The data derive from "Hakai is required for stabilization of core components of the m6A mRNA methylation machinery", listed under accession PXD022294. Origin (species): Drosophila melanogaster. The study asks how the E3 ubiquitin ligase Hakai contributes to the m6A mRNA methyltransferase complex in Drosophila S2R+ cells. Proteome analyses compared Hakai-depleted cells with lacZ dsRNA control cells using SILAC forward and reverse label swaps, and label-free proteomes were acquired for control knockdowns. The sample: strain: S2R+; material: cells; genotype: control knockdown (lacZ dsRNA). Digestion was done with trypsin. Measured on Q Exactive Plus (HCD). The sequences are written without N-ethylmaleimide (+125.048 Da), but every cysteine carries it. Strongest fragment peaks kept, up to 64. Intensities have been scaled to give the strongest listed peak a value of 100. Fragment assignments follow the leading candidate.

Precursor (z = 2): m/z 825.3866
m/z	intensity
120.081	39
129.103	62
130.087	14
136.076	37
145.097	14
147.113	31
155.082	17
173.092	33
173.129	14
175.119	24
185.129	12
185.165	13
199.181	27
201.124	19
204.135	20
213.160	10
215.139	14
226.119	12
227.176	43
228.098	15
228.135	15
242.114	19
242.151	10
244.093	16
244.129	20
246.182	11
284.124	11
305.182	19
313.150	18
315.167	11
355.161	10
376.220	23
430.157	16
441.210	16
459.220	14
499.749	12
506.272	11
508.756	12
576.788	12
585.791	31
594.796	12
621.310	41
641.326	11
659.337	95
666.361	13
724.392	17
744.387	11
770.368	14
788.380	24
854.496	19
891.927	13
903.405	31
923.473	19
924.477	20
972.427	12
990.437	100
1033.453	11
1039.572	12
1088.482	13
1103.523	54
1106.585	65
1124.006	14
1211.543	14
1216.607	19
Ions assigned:
  120.08 immonium F
  173.13 a2+
  175.12 y1+
  201.12 b2+
  506.27 y4+
Candidate: ISEECGGVMISFPR
Posterior probability: 0.60
Other possibilities: none close
Observed mass: 1648.759 Da
Probably mixed in: ATSAGATALNSAATALLSDEPGEATGK [z=3] - y1+ 147.11, b2+ 173.09, y2+ 204.14, y3+ 305.18, y4+ 376.22, b6+ 459.22, y7+ 659.34, b9+ 744.39, y8+ 788.38, y9+ 903.41, y10+ 990.44, y11+ 1103.52, y12+ 1216.61